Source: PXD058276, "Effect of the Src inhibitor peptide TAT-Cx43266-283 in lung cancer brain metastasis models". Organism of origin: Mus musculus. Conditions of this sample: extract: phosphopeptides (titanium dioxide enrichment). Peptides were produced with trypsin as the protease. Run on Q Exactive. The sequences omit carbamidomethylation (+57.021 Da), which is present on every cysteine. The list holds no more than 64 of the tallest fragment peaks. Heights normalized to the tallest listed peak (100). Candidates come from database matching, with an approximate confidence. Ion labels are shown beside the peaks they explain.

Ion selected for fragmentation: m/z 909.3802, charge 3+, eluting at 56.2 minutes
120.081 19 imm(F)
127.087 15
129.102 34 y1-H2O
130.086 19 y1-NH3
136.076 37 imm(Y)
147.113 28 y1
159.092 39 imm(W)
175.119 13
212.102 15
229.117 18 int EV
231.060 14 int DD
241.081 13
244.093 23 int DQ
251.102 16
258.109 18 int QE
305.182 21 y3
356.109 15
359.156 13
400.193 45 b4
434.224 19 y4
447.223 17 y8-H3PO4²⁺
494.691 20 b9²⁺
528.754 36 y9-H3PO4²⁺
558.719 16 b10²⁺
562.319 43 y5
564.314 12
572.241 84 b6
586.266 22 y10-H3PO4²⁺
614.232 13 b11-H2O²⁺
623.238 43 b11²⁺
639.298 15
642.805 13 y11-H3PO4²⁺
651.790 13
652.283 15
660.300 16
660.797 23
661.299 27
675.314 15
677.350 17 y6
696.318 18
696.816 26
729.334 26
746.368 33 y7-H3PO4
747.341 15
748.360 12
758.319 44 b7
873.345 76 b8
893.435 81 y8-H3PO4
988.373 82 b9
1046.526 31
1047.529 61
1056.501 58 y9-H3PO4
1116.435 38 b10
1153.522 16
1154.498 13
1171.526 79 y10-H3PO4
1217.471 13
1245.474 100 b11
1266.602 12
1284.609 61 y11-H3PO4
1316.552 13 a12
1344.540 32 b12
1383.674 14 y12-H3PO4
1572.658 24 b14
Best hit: GRADGDWDDQEVLDYFS[Phospho]DKESAK [high, 99%]
Formula: C113H165N30O47P; Calculated monoisotopic mass: 2725.1181 Da; Mass error: +0.2 ppm; Backbone bonds with an ion: 14 of 22; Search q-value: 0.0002; Source protein: Bcl-2-associated transcription factor 1 (Bclaf1, Q8K019); Organism: Mus musculus; Neutral mass: 2725.119 Da; Residues whose order the peaks leave open: G1-D4, G5-D6, L13-D14, Y15-S17, S21-A22